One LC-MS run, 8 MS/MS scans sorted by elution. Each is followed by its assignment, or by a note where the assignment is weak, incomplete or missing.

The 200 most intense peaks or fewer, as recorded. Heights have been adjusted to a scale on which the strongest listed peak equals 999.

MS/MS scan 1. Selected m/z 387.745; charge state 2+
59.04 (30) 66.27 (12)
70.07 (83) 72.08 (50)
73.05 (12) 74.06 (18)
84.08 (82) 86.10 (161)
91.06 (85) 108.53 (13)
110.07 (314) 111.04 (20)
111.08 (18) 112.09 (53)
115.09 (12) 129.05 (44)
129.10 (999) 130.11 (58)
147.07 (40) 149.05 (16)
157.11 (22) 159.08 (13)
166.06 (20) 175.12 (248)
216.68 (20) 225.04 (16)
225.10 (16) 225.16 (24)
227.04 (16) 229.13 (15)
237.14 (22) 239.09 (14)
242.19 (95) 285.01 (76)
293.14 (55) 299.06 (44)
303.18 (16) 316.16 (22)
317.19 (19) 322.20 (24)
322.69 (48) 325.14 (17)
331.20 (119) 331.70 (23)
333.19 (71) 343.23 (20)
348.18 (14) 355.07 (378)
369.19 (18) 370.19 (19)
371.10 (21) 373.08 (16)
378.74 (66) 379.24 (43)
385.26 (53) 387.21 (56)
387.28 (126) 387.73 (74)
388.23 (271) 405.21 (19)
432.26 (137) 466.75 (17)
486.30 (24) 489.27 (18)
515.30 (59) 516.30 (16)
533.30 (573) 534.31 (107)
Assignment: LKTVGTR [0.80] / other [0.20]
Neutral mass: 773.475 Da
Fragment assignments: 72.08 Imm-V, 74.06 Imm-T, 84.08 Imm-K-NH3, 86.10 Imm-L/I, 112.09 Imm-R-NH3, 157.11 y1-H2O, 175.12 y1, 225.16 b2-NH3, 242.19 b2, 316.16 y3-NH3, 322.20 y6-H2O++, 322.69 y6-NH3++, 331.20 y6++, 331.70 y6++ M+1, 333.19 y3, 343.23 b3, 378.74 prec-H2O++, 379.24 prec-H2O++ M+1, 432.26 y4, 515.30 y5-H2O, 516.30 y5-H2O M+1, 533.30 y5, 534.31 y5 M+1

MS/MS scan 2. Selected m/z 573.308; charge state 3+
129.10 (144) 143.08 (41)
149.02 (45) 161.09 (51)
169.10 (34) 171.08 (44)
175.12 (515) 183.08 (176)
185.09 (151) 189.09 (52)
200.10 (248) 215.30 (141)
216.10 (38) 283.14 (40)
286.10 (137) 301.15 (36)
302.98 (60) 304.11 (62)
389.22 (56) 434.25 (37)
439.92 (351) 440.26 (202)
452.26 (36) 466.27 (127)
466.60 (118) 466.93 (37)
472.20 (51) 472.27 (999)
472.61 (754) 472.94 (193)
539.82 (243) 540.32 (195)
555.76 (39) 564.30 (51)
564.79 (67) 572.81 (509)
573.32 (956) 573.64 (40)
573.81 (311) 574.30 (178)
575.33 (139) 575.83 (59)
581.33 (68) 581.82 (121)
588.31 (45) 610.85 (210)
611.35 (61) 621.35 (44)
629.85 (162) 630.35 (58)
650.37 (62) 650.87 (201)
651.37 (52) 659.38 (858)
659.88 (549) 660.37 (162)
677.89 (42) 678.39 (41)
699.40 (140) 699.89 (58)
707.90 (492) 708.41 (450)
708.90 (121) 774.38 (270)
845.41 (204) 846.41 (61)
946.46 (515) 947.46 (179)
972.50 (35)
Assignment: no confident match
Neutral mass: 1716.902 Da

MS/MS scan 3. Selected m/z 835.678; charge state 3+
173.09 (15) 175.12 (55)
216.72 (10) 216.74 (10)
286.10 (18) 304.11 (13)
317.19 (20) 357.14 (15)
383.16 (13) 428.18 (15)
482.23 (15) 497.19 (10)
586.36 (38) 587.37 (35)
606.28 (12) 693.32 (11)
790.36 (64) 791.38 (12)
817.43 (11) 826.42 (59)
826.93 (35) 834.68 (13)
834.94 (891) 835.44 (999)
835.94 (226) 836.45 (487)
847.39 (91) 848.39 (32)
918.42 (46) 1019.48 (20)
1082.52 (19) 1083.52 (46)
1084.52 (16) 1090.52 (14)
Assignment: no confident match
Neutral mass: 2504.012 Da

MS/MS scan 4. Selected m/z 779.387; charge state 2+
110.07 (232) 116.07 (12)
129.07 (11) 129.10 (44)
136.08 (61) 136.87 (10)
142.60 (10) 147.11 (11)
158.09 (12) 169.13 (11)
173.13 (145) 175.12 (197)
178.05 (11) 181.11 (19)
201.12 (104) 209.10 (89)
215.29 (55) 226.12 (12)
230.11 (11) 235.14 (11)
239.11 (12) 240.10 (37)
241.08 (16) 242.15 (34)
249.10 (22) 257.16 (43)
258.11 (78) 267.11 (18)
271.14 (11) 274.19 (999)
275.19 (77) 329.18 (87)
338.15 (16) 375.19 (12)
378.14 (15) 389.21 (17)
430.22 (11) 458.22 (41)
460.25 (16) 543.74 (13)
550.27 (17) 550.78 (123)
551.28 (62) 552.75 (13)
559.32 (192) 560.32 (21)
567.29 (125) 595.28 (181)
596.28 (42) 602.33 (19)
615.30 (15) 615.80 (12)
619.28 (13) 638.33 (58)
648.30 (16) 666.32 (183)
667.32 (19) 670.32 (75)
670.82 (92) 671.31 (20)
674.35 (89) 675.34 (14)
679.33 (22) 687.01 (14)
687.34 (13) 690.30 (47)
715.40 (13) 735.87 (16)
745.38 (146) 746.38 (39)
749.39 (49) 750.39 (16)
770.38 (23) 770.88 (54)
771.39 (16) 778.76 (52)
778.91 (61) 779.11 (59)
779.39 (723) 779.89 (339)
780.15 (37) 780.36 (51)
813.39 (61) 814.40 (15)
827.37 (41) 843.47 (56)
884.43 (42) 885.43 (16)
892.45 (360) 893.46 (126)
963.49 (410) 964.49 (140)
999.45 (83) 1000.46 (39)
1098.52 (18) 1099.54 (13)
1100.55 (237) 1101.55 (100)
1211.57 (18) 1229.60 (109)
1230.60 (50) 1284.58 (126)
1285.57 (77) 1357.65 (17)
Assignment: no confident match
Neutral mass: 1556.759 Da

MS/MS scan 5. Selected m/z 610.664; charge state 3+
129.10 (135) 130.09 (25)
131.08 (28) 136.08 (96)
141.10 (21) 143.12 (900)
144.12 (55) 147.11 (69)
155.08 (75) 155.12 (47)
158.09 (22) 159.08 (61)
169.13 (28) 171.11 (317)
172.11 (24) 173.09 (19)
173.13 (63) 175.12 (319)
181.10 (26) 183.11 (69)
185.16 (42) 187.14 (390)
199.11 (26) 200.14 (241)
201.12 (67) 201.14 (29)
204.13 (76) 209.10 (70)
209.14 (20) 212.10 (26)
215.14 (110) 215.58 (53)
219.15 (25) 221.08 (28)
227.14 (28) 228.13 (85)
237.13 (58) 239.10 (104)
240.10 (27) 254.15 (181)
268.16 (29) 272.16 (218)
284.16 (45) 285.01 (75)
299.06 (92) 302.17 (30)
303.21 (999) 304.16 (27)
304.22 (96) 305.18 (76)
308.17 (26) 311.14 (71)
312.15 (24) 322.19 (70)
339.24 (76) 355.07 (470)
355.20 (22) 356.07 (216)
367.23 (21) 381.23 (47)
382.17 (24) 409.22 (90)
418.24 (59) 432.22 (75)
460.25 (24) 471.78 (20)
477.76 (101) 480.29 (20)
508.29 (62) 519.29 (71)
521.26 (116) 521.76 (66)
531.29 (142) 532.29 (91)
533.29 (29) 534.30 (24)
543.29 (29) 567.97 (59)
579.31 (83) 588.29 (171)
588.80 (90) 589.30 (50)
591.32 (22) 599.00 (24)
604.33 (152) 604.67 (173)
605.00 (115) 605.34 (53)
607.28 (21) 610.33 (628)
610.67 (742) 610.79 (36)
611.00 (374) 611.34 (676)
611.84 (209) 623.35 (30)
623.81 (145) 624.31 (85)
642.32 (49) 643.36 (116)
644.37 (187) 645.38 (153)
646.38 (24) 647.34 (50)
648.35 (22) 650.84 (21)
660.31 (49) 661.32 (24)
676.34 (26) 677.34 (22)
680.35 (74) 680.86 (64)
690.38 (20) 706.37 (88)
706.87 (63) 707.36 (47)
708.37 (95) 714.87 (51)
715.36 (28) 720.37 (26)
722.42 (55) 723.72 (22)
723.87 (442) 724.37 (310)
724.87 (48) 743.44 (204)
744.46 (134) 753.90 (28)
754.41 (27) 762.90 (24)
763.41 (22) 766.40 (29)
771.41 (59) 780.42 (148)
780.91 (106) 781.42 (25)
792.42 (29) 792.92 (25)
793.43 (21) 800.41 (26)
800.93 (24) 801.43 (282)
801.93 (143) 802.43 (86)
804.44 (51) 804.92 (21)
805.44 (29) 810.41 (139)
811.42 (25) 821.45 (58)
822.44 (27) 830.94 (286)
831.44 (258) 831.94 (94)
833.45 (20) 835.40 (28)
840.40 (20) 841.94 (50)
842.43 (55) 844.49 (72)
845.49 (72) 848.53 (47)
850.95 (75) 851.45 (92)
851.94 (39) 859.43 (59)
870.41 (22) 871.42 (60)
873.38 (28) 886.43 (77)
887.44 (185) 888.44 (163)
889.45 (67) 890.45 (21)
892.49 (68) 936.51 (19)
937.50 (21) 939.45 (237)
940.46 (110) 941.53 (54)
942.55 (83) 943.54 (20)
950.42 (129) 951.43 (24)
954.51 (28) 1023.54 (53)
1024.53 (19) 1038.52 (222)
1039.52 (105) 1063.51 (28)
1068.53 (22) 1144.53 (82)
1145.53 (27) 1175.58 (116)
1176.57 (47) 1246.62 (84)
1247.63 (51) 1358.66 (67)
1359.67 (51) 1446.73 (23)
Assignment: none found
Neutral mass: 1828.970 Da
Part of the spectrum fits: GITISIAHVEYQTDKR, 3+, precursor 611.00. Ions: 171.11 b2, 175.12 y1, 272.16 b3, 303.21 y2, 418.24 y3, 519.29 y4, 647.34 y5, 810.41 y6, 939.45 y7, 1038.52 y8, 1175.58 y9, 1246.62 y10, 1446.73 y12

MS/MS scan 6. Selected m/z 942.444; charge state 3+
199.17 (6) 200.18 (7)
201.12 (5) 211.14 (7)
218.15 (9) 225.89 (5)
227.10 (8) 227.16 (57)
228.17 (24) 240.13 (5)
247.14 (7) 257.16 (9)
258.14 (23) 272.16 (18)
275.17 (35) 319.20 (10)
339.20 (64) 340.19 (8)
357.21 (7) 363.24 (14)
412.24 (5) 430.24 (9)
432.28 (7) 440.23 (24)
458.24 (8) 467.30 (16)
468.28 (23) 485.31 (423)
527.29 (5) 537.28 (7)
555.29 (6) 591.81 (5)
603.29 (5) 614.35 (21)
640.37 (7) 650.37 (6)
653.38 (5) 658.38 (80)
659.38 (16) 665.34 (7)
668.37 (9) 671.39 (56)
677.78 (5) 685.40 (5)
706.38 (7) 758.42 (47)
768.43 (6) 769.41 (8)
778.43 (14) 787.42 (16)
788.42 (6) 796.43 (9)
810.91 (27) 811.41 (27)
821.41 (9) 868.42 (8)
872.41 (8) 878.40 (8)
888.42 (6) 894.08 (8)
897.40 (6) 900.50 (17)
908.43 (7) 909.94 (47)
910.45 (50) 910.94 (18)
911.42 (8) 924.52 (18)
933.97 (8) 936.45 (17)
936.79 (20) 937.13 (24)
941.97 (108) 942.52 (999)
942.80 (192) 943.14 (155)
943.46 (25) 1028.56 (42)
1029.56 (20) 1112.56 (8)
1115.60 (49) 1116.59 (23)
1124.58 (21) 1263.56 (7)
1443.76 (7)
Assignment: no confident match
Neutral mass: 2824.310 Da

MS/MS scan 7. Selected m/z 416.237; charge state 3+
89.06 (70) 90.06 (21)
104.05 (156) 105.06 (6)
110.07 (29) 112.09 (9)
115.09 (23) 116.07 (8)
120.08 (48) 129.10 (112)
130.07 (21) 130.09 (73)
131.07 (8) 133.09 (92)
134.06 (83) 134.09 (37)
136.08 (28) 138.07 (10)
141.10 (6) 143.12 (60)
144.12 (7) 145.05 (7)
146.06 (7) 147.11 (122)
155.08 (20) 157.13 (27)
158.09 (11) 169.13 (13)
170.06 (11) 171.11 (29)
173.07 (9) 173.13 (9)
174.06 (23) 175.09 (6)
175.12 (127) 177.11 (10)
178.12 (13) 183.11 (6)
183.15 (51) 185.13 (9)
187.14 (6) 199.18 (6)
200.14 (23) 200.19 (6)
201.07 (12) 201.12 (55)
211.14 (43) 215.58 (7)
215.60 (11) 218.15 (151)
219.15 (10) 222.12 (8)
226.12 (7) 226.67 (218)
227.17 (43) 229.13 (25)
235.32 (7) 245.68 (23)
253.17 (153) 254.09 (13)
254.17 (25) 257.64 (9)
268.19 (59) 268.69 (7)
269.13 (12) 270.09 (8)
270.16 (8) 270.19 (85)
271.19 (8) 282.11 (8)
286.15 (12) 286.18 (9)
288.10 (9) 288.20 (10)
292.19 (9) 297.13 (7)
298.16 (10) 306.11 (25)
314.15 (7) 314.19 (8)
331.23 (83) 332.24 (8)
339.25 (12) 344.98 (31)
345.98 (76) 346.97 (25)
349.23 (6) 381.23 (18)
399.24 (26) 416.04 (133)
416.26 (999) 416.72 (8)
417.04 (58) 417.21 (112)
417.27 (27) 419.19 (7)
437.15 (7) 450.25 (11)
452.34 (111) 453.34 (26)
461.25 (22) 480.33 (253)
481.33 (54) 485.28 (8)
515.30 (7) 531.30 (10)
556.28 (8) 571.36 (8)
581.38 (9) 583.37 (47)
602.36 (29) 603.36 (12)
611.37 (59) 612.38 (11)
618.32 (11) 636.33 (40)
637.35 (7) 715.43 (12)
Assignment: no confident match
Neutral mass: 1245.689 Da

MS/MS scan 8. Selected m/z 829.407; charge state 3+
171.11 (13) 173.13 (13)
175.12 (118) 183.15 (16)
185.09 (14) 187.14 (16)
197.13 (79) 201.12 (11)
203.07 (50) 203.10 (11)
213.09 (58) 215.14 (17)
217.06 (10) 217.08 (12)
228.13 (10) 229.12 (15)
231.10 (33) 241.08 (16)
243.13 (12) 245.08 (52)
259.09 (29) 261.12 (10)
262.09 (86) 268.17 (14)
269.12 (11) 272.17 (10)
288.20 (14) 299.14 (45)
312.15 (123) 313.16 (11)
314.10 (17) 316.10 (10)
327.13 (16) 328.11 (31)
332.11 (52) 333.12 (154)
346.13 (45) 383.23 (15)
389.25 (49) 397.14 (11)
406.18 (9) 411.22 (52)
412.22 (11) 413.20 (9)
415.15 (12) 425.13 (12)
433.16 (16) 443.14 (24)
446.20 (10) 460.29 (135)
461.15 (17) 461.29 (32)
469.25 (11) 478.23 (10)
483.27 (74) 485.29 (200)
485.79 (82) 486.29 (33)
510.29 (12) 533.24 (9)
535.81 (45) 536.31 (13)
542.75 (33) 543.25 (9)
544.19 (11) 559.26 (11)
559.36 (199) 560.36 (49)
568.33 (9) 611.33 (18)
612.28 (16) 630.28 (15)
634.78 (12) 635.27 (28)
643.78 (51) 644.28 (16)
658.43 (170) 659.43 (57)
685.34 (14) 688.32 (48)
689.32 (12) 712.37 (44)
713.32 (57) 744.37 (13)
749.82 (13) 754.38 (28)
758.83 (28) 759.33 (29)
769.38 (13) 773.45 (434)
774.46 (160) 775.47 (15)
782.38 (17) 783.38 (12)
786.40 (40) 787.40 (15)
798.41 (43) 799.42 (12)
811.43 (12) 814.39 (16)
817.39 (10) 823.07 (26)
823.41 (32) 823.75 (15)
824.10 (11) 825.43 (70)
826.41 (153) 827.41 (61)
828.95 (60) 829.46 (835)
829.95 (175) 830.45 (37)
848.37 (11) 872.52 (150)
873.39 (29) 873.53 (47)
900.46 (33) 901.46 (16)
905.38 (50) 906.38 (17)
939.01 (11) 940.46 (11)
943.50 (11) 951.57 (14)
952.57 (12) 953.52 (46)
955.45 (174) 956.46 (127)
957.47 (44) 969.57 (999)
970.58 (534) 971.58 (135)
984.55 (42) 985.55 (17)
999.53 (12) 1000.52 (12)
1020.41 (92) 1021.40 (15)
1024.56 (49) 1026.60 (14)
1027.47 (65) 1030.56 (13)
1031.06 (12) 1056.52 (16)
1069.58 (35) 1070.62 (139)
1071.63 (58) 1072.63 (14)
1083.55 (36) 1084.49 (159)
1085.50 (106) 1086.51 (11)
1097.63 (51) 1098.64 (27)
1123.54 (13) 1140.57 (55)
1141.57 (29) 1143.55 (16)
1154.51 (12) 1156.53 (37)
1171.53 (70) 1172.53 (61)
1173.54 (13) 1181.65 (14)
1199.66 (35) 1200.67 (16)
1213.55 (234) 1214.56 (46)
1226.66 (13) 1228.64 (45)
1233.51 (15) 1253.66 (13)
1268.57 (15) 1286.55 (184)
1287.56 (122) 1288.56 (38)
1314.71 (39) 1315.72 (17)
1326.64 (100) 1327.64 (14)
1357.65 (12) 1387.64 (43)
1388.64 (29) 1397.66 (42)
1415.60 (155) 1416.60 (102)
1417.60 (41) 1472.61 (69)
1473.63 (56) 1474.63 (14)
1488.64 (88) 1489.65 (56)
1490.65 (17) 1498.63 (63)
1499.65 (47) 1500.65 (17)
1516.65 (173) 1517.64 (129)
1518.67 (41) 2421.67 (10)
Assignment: unassigned
Neutral mass: 2485.199 Da
Part of the spectrum fits: YYRETIEESDETPVDVVATLR, 3+, precursor 829.08. Ions: 175.12 y1, 288.20 y2, 327.13 b2, 389.25 y3, 460.29 y4, 559.36 y5, 612.28 b4, 658.43 y6, 773.45 y7, 826.41 b6, 872.52 y8, 955.45 b7, 969.57 y9, 1070.62 y10, 1084.49 b8, 1171.53 b9, 1199.66 y11, 1286.55 b10, 1415.60 b11, 1516.65 b12

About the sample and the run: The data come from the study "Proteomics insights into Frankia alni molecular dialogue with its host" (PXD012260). Sample: Frankia alni ACN14a. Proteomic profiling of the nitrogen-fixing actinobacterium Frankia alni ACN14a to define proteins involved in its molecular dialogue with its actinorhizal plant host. Enzymatic digestion was performed using trypsin. Instrument used: Q Exactive.